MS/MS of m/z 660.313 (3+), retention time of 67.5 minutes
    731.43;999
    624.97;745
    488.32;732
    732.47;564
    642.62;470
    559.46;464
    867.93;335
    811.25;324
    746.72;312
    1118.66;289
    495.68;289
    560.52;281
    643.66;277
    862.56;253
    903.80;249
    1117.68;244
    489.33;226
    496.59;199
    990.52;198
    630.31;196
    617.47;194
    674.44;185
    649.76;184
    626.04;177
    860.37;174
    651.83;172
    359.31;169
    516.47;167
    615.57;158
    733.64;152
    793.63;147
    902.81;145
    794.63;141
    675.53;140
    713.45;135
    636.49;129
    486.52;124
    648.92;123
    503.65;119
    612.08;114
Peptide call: NM[Oxidation]LLGSDLEQMGDAELAR - fairly high, 90%
Cleavages seen: 6 of 17 | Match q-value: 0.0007
Peak identities:
731.43 y7
624.97 b11^2
488.32 y4 or b4
732.47 y7 iso1
559.46 y5 or b10^2
811.25 b15^2
746.72 y14^2 or b14^2
495.68 y9^2 or b9^2
862.56 y8
1117.68 b10
990.52 y9
674.44 y6
860.37 b8
359.31 y3
713.45 y7-H2O

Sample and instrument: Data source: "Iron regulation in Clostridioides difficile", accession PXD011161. The biological source of the sample is Clostridioides difficile 050-P50-2011. Recorded for this sample: material: cells (cytoplasmic proteome); genotype: wild type; treatment: high iron; dose: 15 µM iron; time: exponential growth phase; medium: Clostridium difficile minimal medium (CDMM). Proteolytic enzyme: trypsin. For these measurements the instrument was LTQ Orbitrap Elite and fragmentation was done by CID. The fragment scans are low resolution (about ±0.5 m/z).